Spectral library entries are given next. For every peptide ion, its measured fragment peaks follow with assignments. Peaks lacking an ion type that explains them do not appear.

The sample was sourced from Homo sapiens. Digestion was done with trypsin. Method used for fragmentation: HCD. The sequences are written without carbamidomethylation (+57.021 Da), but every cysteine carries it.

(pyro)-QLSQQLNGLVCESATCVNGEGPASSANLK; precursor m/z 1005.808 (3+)
312.152 (12) b3
440.216 (33) b4
532.308 (19) y5
568.276 (78) b5
619.340 (14) y6
681.352 (52) b6
787.435 (42) y8
844.453 (100) y9
852.419 (66) b8
965.494 (15) b9
1030.515 (60) y11
1047.553 (15) b10-NH3
1144.559 (71) y12
1243.620 (40) y13
1386.635 (13) y14-NH3
1403.656 (17) y14
Posterior probability: 99%

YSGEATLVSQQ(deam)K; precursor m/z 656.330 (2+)
129.105 (2) y1-H2O
136.078 (100) immonium Y
145.063 (3) internal SG
145.100 (10) internal AT-CO
147.115 (4) y1
155.084 (4) internal AT-H2O
173.094 (3) internal AT
187.074 (10) internal GE
187.148 (2) internal TL-CO
201.090 (3) internal EA
215.142 (2) internal TL
223.111 (57) a2
233.096 (8) b2-H2O
251.106 (28) b2
258.112 (8) internal QQ(deam)
258.149 (7) y2-H2O
274.106 (12) internal SGE
276.159 (7) y2
290.118 (18) b3-H2O
308.128 (3) b3
327.137 (4) internal SQQ(deam)-H2O
345.145 (12) internal SQQ(deam)
359.160 (2) internal GEAT
386.209 (3) y3-H2O
387.196 (2) y3-NH3
404.222 (3) y3
409.176 (7) a4
437.173 (11) b4
491.253 (57) y4
590.322 (37) y5
591.245 (3) b6-H2O
703.410 (32) y6
804.458 (46) y7
857.484 (7) y8-H2O
875.495 (53) y8
1004.536 (10) y9
1043.544 (4) y10-H2O
1061.563 (59) y10
1130.578 (4) y11-H2O
1148.600 (28) y11
Posterior probability: 98%

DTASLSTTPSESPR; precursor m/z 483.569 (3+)
102.056 (16) immonium E
155.081 (7) internal TA-H2O
157.097 (8) internal PS-CO
173.093 (10) internal TA
173.129 (25) internal SL-CO
175.120 (23) y1
183.112 (7) internal SL-H2O
185.092 (13) internal PS
189.087 (43) a2
199.071 (20) b2-H2O
201.124 (25) internal SL
203.102 (7) internal TT
217.082 (31) b2
255.146 (8) y2-NH3
270.108 (13) b3-H2O
272.172 (10) y2
336.669 (73) y6²⁺
357.140 (12) b4-H2O
359.204 (17) y3
470.223 (11) b5-H2O
488.246 (20) y4
557.262 (7) b6-H2O
654.320 (12) y6-H2O
672.331 (100) y6
961.453 (7) b10
Posterior probability: 99%

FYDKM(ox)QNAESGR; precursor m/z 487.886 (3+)
232.139 (5) y2
244.129 (11) internal DK
283.144 (100) a2
311.138 (11) b2
319.170 (69) y3
430.205 (11) y4-H2O
448.213 (84) y4
510.231 (12) y9-NH3²⁺
518.744 (32) y9²⁺
519.251 (76) y5
536.246 (10) b4-H2O
544.262 (55) y10-CH4SO²⁺
567.746 (26) y10-NH3²⁺
576.257 (96) y10²⁺
625.791 (38) y11-CH4SO²⁺
633.295 (50) y6
649.276 (36) y11-NH3²⁺
657.792 (49) y11²⁺
744.326 (12) y7-NH3
761.356 (56) y7
844.388 (39) y8-CH4SO
908.379 (14) y8
Posterior probability: 99%

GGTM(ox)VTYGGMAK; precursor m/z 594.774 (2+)
104.053 (6) immonium M
129.102 (100) y1-H2O
130.086 (33) y1-NH3
136.076 (65) immonium Y
147.113 (59) y1
198.087 (28) b3-H2O
201.123 (13) y2-NH3
216.098 (23) b3
218.149 (28) y2
345.122 (24) b4-H2O
363.135 (14) b4
398.203 (19) b5-CH4SO
406.211 (7) y4
463.232 (31) y5
562.777 (7) parent-CH4SO²⁺
626.295 (33) y6
727.344 (81) y7
826.416 (49) y8
Posterior probability: 99%